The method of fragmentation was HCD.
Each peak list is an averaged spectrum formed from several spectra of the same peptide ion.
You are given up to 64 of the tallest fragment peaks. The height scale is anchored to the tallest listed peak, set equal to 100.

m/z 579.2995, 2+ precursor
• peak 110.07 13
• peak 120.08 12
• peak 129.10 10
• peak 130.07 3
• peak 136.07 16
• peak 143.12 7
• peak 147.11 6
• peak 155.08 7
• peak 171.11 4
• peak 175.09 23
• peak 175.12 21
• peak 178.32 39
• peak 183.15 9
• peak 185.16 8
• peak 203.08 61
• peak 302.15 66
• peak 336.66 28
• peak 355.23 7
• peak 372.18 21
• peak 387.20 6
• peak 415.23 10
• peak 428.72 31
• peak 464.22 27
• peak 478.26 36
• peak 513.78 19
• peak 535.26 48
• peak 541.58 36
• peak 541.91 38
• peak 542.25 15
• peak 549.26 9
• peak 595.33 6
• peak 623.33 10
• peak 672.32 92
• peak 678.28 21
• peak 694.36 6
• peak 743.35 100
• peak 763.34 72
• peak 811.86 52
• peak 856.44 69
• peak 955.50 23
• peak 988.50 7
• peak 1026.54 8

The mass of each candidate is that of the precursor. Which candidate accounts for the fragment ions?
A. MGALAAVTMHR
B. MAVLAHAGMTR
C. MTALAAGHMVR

Chosen: B (MAVLAHAGMTR).

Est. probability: 0.99
Peaks accounted for: y1 at 175.12, y4 at 464.22, y5 at 535.26, y6 at 672.32, y6++ at 336.66, y7 at 743.35, y7++ at 372.18, y8 at 856.44, y8++ at 428.72, y9 at 955.50, y9++ at 478.26, y10 at 1026.54, y10++ at 513.78, b2 at 203.08, b3 at 302.15, b4 at 415.23, b6 at 623.33, b7 at 694.36, a2 at 175.09, a6 at 595.33, int(AV-CO) at 143.12, int(AV) at 171.11, int(AVLA) at 355.23, imm(H) at 110.07